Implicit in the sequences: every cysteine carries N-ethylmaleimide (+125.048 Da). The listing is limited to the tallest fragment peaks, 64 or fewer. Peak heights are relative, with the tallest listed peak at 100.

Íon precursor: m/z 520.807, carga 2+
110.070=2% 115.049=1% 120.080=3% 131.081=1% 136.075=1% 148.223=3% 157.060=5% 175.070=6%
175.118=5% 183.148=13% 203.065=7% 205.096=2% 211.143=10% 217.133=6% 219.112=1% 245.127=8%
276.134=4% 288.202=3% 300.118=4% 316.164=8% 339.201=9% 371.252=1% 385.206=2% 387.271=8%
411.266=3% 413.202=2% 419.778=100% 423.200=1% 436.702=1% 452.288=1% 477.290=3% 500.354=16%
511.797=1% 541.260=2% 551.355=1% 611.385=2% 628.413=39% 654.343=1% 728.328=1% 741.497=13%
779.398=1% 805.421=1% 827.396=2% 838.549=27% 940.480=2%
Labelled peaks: 175.07 = a2, 175.12 = y1, 183.15 = int PL-CO, 203.07 = b2, 211.14 = int PL, 288.20 = y2, 300.12 = b3, 339.20 = int PLQ, 371.25 = y6++, 385.21 = a4, 387.27 = y3, 411.27 = y7-NH3++, 413.20 = b4, 419.78 = y7++, 452.29 = int PLQI, 477.29 = y8++, 500.35 = y4, 511.80 = parent-H2O++, 541.26 = b5, 551.36 = int PLQIV, 611.39 = y5-NH3, 628.41 = y5, 654.34 = b6, 741.50 = y6, 838.55 = y7
Assignment: SDPLQIVLR (prob. 99%)
Mods: none | Formula: C46H81N13O14 | Calculated mass: 1039.6026 Da | Bond coverage: 8 of 8 | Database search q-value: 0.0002 | Precursor neutral mass: 1039.599 Da

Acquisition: The study covers Yarrowia lipolytica and Rhodotorula toruloides. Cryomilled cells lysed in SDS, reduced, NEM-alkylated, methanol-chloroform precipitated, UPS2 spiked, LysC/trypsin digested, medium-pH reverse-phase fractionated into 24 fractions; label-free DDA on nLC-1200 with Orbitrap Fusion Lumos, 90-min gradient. Experimental condition: strain: IFO0880; material: cells; method: label-free data-dependent acquisition, Orbitrap Fusion Lumos. Protease for the digest: trypsin. Precursors were fragmented using HCD.